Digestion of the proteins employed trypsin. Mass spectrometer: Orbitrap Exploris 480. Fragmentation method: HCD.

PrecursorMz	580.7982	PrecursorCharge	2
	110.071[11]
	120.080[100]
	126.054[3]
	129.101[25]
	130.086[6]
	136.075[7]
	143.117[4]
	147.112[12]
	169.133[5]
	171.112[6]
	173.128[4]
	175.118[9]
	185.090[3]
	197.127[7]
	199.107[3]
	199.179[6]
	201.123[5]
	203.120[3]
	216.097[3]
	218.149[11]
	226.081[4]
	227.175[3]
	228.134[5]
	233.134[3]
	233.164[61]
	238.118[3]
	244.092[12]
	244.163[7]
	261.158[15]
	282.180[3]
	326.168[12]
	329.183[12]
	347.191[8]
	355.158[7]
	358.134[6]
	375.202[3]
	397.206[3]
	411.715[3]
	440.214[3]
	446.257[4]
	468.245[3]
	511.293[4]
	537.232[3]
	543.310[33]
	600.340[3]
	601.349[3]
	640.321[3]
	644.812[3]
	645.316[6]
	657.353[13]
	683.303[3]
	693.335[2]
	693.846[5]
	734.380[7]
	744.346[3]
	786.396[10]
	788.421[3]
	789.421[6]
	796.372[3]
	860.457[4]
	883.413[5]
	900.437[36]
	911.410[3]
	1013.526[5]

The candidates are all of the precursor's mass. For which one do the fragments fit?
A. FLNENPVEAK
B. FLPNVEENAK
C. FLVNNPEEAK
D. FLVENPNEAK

A
Matched b and y ions per candidate: 12 for A, 5 for B, 6 for C and 6 for D.

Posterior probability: 99%
Labelled peaks: imm F = 120.080, y1-H2O = 129.101, y1-NH3 = 130.086, y1 = 147.112, internal-PV-CO = 169.133, internal-PV = 197.127, y2-NH3 = 201.123, internal-NE-CO = 216.097, y2 = 218.149, internal-NE-H2O = 226.081, internal-LN = 228.134, a2 = 233.164, internal-NE = 244.092, b2 = 261.158, internal-PVE = 326.168, y6++ = 329.183, y3 = 347.191, internal-NEN = 358.134, b3 = 375.202, internal-PVEA = 397.206, internal-ENPV = 440.214, y4 = 446.257, y5 = 543.310, y6-NH3 = 640.321, y6 = 657.353, y7 = 786.396, y8-NH3 = 883.413, y8 = 900.437, y9 = 1013.526